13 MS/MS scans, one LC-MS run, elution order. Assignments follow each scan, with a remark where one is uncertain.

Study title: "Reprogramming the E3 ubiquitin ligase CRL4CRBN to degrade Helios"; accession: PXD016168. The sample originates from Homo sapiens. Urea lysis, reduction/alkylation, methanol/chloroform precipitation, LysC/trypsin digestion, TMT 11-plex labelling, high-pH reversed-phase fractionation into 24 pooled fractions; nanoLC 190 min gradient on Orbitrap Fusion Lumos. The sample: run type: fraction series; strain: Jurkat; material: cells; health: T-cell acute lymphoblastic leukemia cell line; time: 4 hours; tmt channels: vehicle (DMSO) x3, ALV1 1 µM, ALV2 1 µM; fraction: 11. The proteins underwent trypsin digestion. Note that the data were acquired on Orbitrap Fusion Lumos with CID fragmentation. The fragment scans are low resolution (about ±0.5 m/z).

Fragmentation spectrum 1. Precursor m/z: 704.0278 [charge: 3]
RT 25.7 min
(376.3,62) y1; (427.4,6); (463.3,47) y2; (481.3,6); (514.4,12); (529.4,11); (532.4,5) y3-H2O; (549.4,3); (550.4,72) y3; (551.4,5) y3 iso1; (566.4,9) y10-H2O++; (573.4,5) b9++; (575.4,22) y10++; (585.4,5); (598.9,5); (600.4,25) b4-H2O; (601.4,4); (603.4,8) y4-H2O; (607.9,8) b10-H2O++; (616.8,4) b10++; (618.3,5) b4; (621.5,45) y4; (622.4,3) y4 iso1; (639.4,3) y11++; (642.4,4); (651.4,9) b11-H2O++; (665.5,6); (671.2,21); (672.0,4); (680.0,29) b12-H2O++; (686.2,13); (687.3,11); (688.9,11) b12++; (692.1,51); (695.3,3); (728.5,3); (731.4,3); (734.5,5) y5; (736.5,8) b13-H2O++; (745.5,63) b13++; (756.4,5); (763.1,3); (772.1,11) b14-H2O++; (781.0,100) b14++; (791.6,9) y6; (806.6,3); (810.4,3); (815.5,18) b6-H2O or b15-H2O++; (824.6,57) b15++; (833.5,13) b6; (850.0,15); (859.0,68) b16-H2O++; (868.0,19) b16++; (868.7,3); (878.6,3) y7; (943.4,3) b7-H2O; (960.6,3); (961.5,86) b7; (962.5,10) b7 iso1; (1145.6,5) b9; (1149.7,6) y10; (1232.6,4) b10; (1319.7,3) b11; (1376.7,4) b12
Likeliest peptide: [TMT6plex]-TN[Deamidated]GDSQQPSSSGLASSK[TMT6plex], fairly high
Monoisotopic mass: 2109.0592 Da | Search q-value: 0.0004 | Protein match: Nuclear pore complex protein Nup50 (NUP50, Q9UKX7)

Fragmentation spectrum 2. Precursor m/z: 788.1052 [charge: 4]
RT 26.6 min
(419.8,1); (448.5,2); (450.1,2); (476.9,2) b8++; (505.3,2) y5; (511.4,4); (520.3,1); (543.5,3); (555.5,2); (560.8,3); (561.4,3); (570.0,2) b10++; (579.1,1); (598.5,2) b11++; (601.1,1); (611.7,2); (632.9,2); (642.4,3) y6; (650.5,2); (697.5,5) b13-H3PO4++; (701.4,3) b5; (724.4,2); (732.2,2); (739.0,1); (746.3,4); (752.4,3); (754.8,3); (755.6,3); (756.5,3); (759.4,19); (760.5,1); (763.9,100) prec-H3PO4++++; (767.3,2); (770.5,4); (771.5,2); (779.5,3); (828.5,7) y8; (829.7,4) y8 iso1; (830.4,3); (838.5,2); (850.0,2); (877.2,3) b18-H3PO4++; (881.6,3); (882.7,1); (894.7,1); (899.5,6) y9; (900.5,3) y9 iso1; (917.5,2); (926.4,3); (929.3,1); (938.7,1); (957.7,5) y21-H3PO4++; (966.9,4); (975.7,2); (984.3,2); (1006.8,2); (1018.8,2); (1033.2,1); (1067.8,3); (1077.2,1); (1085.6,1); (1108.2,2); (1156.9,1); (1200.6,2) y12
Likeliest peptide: [TMT6plex]-TSPADHGGSVGS[Phospho]ESGGSAVDSVAGEHSVSGR, low / [TMT6plex]-TSPADHGGS[Phospho]VGSESGGSAVDSVAGEHSVSGR, very low
Positional isomers that this scan does not fully resolve.
Protein match: E3 ubiquitin-protein ligase UBR4 (UBR4, Q5T4S7)

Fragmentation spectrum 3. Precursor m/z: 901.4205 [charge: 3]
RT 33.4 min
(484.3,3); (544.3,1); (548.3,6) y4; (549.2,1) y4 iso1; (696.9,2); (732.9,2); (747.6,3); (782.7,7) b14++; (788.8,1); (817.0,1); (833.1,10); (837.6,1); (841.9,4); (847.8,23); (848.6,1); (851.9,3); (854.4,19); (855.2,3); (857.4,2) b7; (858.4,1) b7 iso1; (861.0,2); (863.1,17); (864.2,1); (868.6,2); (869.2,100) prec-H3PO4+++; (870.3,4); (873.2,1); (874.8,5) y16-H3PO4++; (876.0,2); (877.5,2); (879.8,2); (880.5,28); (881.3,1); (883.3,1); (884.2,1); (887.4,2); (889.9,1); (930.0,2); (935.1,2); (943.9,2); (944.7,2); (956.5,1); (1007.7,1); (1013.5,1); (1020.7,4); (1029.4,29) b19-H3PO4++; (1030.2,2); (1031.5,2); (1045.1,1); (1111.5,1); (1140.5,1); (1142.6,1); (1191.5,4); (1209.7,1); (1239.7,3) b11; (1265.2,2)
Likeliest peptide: [TMT6plex]-ANEAGGQVGPEAPRPPETS[Phospho]PEM[Oxidation]R, fairly high
Monoisotopic mass: 2701.2370 Da | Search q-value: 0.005 | Protein match: EH domain-binding protein 1-like protein 1 (EHBP1L1, Q8N3D4)

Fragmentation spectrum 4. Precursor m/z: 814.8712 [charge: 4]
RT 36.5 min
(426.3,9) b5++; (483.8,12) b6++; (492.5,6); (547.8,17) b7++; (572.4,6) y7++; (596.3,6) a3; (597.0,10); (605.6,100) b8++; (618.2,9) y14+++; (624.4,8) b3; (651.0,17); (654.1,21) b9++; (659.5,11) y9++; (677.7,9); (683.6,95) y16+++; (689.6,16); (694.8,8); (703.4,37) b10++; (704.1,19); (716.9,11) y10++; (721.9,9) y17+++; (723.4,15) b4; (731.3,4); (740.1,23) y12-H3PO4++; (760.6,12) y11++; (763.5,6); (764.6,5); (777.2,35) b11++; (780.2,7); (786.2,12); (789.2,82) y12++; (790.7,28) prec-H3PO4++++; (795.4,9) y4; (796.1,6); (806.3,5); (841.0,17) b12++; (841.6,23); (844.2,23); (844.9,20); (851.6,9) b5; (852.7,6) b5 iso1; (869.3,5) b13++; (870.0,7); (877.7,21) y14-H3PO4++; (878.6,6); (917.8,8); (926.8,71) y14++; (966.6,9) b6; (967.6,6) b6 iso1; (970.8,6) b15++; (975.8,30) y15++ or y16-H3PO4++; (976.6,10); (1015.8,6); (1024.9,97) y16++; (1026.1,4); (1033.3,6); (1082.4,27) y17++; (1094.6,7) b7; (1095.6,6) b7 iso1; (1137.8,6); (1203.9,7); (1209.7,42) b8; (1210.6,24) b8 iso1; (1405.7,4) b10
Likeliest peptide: [TMT6plex]-HQEVQDQDPVFQGSDSSGYQS[Phospho]DHK[TMT6plex], low / [TMT6plex]-HQEVQDQDPVFQGSDSSGY[Phospho]QSDHK[TMT6plex], very low
Positional isomers that this scan does not fully resolve.
Protein match: DNA-directed RNA polymerase I subunit RPA43 (POLR1F, Q3B726)

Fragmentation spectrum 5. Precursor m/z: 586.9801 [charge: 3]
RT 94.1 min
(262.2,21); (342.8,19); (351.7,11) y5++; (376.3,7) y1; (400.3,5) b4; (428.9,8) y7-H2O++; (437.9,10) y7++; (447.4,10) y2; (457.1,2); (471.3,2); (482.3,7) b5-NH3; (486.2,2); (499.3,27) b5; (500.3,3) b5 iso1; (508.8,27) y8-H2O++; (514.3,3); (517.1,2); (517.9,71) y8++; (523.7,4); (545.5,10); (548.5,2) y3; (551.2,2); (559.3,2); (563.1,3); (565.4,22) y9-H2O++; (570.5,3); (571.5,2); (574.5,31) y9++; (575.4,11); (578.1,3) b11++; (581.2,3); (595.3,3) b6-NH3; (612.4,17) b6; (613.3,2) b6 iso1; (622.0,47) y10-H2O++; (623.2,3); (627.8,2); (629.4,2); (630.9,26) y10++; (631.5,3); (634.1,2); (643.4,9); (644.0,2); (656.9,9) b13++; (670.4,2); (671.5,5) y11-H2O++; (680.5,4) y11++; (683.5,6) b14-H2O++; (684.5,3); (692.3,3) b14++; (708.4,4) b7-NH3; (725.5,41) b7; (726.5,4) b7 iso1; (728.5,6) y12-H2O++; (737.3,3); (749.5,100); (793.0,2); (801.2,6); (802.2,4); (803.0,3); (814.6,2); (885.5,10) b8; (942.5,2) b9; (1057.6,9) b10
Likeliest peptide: GDINVLLC[Carbamidomethyl]GDPGTAK[TMT6plex], high
Monoisotopic mass: 1757.9185 Da | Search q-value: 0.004 | Protein match: DNA replication licensing factor MCM2 (MCM2, P49736)

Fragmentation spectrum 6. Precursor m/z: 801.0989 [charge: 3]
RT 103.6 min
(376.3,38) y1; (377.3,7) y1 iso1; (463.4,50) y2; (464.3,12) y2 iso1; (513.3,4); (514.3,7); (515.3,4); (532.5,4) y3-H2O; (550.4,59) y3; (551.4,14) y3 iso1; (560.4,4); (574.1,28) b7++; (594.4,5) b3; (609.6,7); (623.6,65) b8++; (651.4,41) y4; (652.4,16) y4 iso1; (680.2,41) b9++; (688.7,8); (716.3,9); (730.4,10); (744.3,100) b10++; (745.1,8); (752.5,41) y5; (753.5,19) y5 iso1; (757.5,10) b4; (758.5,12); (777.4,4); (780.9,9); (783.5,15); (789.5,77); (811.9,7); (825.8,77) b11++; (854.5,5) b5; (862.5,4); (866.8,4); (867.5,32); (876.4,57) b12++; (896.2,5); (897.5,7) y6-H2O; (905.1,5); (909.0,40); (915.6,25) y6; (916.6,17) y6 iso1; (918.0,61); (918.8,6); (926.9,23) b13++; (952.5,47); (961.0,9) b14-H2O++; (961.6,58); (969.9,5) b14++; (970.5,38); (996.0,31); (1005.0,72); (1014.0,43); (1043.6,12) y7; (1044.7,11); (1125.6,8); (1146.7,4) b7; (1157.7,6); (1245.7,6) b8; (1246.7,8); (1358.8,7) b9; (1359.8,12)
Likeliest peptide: [TMT6plex]-HQVYPEYVIQYTTSSK[TMT6plex], high
Monoisotopic mass: 2400.2731 Da | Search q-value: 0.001 | Protein match: Protein mono-ADP-ribosyltransferase PARP12 (PARP12, Q9H0J9)

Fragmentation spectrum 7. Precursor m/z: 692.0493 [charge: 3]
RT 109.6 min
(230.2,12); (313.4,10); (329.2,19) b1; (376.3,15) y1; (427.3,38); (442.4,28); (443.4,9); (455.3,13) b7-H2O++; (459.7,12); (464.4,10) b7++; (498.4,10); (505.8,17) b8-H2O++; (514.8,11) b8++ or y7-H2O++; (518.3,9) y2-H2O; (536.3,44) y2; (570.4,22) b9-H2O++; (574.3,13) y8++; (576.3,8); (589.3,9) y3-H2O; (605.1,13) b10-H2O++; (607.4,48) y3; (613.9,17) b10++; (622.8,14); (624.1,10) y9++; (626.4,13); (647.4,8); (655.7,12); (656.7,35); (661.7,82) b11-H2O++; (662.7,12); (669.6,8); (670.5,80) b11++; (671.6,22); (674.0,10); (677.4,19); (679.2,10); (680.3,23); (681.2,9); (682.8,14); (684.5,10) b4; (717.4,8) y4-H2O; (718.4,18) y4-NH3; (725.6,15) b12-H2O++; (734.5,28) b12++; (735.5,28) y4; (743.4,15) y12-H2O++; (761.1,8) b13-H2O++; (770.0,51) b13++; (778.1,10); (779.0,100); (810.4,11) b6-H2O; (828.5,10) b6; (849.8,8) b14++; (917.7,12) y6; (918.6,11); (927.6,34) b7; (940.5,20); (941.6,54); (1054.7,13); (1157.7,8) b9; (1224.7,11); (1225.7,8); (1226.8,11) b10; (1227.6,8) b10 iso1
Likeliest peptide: [TMT6plex]-VNQIGSVTES[Dehydrated]LQAC[Carbamidomethyl]K[TMT6plex], very low / [TMT6plex]-VNQIGSVT[Dehydrated]ESIQAC[Carbamidomethyl]K[TMT6plex], very low / [TMT6plex]-VNQIGSVTES[Dehydrated]IQAC[Carbamidomethyl]K[TMT6plex], very low / [TMT6plex]-VNQIGSVTE[Dehydrated]SIQAC[Carbamidomethyl]K[TMT6plex], very low

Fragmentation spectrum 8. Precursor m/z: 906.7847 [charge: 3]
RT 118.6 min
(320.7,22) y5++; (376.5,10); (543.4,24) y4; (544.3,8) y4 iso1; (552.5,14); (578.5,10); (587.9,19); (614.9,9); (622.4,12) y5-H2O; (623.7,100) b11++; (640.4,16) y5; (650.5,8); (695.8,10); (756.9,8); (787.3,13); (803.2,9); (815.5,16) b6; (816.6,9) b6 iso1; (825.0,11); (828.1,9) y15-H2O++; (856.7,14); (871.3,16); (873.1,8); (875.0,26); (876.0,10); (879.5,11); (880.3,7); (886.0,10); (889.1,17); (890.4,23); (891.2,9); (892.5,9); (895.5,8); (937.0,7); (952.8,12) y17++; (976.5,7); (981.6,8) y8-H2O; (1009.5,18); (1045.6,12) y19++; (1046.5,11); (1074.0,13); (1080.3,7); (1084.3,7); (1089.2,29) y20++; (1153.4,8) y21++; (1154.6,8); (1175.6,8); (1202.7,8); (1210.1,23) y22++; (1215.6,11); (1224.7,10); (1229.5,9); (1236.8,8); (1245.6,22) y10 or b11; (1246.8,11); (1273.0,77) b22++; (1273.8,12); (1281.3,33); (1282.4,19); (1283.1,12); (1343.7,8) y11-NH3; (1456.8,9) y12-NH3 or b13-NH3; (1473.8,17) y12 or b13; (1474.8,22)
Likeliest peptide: [TMT6plex]-ALQSGQ[Deamidated]C[Carbamidomethyl]AGAALDVFTEEPPRDR, fairly high / [TMT6plex]-ALQ[Deamidated]SGQC[Carbamidomethyl]AGAALDVFTEEPPRDR, very low
Positional isomers that this scan does not fully resolve.
Monoisotopic mass: 2717.3282 Da | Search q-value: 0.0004 | Protein match: D-3-phosphoglycerate dehydrogenase (PHGDH, O43175)

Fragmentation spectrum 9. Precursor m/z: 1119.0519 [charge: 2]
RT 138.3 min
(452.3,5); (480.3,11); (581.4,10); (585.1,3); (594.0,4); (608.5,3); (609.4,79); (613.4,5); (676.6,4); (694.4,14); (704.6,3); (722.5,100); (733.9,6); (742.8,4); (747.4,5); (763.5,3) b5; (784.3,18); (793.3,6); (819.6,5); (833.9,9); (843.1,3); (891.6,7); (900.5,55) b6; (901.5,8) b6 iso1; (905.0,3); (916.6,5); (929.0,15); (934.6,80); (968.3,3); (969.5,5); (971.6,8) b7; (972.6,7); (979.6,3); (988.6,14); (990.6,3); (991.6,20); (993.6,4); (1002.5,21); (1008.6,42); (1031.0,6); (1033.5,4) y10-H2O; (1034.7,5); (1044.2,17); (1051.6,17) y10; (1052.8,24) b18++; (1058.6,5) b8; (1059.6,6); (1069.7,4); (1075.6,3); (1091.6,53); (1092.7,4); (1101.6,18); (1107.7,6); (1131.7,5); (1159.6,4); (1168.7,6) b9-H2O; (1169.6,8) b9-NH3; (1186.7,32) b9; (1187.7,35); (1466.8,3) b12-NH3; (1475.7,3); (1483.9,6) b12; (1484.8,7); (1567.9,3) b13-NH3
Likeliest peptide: [TMT6plex]-VGETFHASQPSLTVDGFTD, medium

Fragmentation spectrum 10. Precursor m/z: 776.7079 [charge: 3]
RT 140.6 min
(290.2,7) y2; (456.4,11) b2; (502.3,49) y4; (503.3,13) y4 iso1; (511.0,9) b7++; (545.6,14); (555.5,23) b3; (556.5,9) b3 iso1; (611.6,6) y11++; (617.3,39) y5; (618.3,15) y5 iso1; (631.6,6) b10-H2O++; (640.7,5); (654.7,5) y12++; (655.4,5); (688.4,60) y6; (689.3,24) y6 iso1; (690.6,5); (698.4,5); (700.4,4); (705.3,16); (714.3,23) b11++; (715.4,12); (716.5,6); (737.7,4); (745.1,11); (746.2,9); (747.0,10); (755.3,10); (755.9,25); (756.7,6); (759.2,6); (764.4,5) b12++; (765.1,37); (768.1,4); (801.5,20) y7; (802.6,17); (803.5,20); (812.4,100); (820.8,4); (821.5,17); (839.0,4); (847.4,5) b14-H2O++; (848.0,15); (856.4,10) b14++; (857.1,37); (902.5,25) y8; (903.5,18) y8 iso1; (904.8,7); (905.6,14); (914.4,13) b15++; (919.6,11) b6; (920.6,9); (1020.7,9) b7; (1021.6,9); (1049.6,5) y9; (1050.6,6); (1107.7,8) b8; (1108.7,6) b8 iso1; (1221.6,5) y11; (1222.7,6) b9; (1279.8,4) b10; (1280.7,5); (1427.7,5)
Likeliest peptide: [TMT6plex]-LIVC[Carbamidomethyl]GM[Oxidation]TSN[Deamidated]GFTIADPDDR, fairly high
Monoisotopic mass: 2327.0976 Da | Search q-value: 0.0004 | Protein match: RNA-binding protein RO60 (RO60, P10155)

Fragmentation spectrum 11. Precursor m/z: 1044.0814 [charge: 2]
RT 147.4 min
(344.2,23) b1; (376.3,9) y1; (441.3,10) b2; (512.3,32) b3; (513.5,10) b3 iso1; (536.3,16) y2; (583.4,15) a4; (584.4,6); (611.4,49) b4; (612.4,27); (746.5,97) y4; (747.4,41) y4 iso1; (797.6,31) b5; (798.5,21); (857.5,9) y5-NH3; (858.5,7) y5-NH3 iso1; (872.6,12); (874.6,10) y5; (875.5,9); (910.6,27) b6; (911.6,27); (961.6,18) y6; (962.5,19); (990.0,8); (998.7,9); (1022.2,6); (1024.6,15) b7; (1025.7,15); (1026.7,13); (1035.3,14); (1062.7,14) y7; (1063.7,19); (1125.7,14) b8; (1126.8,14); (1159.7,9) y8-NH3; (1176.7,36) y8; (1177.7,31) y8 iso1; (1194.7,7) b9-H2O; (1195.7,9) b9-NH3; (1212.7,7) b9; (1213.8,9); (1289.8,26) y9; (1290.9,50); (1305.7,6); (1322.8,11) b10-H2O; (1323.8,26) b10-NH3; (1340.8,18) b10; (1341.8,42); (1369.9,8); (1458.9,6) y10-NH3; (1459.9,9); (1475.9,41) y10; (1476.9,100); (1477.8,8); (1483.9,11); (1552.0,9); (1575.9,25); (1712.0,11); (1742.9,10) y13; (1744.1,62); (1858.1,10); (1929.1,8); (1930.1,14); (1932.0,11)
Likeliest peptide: [TMT6plex]-NPAVWLNTSQPLC[Carbamidomethyl]K[TMT6plex] isolated at M+1, fairly high / [TMT6plex]-NPAVWLNTSQ[Deamidated]PLC[Carbamidomethyl]K[TMT6plex], very low
The 1 Da shift has two readings: isotope or deamidation.
Monoisotopic mass: 2085.1447 Da | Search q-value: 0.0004 | Protein match: Methyl-CpG-binding domain protein 2 (MBD2, Q9UBB5)

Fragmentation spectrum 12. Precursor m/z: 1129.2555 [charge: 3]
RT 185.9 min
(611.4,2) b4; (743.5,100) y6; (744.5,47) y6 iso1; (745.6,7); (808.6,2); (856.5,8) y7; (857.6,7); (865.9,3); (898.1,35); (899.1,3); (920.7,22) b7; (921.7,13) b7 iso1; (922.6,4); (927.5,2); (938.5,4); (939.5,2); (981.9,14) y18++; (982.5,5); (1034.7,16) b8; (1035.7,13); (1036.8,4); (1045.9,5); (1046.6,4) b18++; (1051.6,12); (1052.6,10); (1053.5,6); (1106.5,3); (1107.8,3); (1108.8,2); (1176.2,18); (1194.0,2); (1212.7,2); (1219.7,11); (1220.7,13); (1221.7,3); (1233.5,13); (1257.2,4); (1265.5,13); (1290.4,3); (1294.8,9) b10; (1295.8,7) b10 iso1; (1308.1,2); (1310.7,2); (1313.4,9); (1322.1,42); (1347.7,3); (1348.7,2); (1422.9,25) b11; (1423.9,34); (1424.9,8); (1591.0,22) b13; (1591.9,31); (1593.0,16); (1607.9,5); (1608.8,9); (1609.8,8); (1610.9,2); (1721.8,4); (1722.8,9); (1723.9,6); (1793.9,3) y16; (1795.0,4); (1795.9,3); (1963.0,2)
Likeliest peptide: [TMT6plex]-AVPNPVINPYQPAPPSGYFM[Oxidation]AAIPQTQNR isolated at M+2, low / [TMT6plex]-AVPNPVINPYQPAPPSGYFM[Oxidation]AAIPQTQN[Deamidated]R isolated at M+1, very low / [TMT6plex]-AVPNPVINPYQ[Deamidated]PAPPSGYFM[Oxidation]AAIPQTQNR isolated at M+1, very low / [TMT6plex]-AVPNPVINPYQPAPPSGYFM[Oxidation]AAIPQ[Deamidated]TQNR isolated at M+1, very low
The 1 Da shift has two readings: isotope or deamidation.

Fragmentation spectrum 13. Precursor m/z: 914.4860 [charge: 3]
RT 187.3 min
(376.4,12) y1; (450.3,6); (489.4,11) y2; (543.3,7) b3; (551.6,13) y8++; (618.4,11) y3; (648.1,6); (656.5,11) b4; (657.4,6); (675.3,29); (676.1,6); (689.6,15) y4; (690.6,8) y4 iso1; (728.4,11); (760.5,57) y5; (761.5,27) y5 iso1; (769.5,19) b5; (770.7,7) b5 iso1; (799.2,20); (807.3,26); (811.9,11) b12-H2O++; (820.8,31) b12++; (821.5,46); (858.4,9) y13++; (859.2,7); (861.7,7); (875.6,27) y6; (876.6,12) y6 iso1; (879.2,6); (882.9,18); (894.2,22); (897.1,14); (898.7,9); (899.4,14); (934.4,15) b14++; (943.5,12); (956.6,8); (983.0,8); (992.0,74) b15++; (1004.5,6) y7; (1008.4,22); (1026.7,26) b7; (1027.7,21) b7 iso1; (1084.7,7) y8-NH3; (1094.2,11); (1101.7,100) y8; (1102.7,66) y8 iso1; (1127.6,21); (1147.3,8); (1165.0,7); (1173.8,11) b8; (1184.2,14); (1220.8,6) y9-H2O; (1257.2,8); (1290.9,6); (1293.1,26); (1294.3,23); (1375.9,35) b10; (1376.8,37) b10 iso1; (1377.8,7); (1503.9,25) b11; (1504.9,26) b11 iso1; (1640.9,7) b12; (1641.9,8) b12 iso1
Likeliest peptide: [TMT6plex]-AIELLQEFSDQHPEN[Deamidated]AAEIK[TMT6plex], high
Monoisotopic mass: 2740.4325 Da | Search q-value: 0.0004 | Protein match: Signal recognition particle subunit SRP72 (SRP72, O76094)